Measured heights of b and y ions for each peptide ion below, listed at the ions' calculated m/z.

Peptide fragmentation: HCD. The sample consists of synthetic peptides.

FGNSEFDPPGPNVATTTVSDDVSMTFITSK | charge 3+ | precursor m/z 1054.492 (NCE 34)
147.1128 59 y1
234.1448 28 y2
335.1925 83 y3
448.2766 32 y4
535.2147 21 b5
595.3450 27 y5
797.3101 50 b7
827.4332 34 y7
894.3629 17 b8
914.4652 41 y8
1128.5605 31 y10
1240.5967 54 y24(2+)
1330.6195 100 y12
1429.6879 33 y13

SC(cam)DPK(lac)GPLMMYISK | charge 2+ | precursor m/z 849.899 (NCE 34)
147.1128 16 y1
234.1448 54 y2
347.2289 20 y3
510.2922 24 y4
620.3275 3 y10(2+)
641.3327 22 y5
668.8538 50 y11(2+)
717.2872 5 b6
772.3732 20 y6
885.4573 3 y7
982.5100 33 y8
1039.5315 100 y9
1239.6476 22 y10
1336.7003 50 y11
1451.7273 7 y12

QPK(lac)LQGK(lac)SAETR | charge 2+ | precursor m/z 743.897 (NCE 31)
175.1190 25 y1
226.1186 7 b2
276.1666 40 y2
405.2092 9 y3
410.7116 1 y7(2+)
426.2347 10 b3
474.7409 1 y8(2+)
476.2463 13 y4
506.2771 1 b8(2+)
531.2829 1 y9(2+)
539.3188 7 b4
563.2784 49 y5
606.3170 1 b10(2+)
631.3409 1 y10(2+)
667.3774 4 b5
679.8674 11 y11(2+)
724.3988 4 b6
763.3945 17 y6
820.4159 100 y7
948.4745 67 y8
1061.5586 41 y9
1211.6266 1 b10
1261.6747 37 y10

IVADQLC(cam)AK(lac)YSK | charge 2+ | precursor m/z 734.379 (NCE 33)
147.1128 13 y1
213.1598 100 b2
234.1448 21 y2
284.1969 11 b3
397.2082 35 y3
399.2238 9 b4
527.2824 7 b5
597.3243 38 y4
668.3614 38 y5

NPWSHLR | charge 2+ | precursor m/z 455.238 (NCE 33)
175.1190 27 y1
212.1030 5 b2
288.2030 10 y2
349.6903 4 y5(2+)
398.1823 5 b3
398.2166 27 y6(2+)
425.2619 20 y3
512.2939 100 y4
698.3733 54 y5
795.4260 6 y6

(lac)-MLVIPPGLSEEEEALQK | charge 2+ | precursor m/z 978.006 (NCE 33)
147.1128 4 y1
204.0689 7 b1
275.1714 2 y2
317.1530 100 b2
388.2554 2 y3
416.2214 38 b3
459.2926 2 y4
588.3351 2 y5
665.3303 7 y12(2+)
713.8566 35 y13(2+)
717.3777 1 y6
846.4203 2 y7
975.4630 2 y8
1062.4950 6 y9
1175.5790 1 y10
1232.6005 11 y11
1329.6532 10 y12
1426.7061 59 y13
1539.7900 2 y14

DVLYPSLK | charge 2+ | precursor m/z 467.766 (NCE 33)
147.1128 8 y1
215.1026 35 b2
222.6445 1 y4(2+)
260.1969 12 y2
328.1867 8 b3
347.2289 11 y3
444.2816 100 y4
720.4291 32 y6

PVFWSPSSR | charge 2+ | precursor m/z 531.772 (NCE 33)
175.1190 14 y1
197.1284 41 b2
262.1510 1 y2
344.1969 13 b3
349.1830 1 y3
446.2358 19 y4
530.2762 2 b4
533.2678 35 y5
617.3082 1 b5
719.3471 45 y6
866.4155 100 y7
965.4839 20 y8